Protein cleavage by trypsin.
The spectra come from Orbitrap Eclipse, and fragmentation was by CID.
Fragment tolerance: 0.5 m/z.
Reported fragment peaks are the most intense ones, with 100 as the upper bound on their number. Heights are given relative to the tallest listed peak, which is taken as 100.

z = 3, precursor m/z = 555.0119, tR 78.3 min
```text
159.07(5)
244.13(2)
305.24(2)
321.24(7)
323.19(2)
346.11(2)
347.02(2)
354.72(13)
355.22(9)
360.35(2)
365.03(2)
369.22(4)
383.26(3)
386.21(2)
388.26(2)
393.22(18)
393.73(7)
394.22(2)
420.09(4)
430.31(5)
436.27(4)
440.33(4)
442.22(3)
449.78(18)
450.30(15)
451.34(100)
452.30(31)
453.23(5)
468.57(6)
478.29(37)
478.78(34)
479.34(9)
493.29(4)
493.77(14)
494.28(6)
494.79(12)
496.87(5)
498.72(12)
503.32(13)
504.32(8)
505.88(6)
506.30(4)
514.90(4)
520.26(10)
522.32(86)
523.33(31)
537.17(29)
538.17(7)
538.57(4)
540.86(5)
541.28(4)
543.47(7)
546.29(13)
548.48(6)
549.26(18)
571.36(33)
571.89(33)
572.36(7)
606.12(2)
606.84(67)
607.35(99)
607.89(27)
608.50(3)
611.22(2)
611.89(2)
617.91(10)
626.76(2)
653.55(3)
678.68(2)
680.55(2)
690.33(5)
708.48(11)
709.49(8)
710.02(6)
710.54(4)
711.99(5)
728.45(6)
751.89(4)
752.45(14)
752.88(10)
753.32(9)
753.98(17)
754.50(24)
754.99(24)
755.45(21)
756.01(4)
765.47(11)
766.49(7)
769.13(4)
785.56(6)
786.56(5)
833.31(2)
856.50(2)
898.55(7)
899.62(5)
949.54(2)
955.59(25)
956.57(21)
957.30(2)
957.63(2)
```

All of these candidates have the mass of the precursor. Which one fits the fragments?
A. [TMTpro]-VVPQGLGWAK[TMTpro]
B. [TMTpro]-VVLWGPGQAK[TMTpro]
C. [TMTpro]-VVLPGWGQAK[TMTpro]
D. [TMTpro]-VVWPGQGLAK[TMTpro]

Candidate A. Per candidate, the matched b and y ions number 12 for A, 5 for B, 5 for C and 5 for D.

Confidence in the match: 0.99
Ion assignments: 451.34: y1, 522.32: y2, 708.48: y3, 354.72: y3^2, 765.47: y4, 503.32: b2, 728.45: b4, 785.56: b5, 393.22: b5^2, 898.55: b6, 449.78: b6^2, 955.59: b7, 478.29: b7^2, 571.36: b8^2, 607.35: b9^2, 549.26: precursor-H2O^3, 159.07: W immonium, 452.30: y1 M+1, 523.33: y2 M+1, 766.49: y4 M+1, 899.62: b6 M+1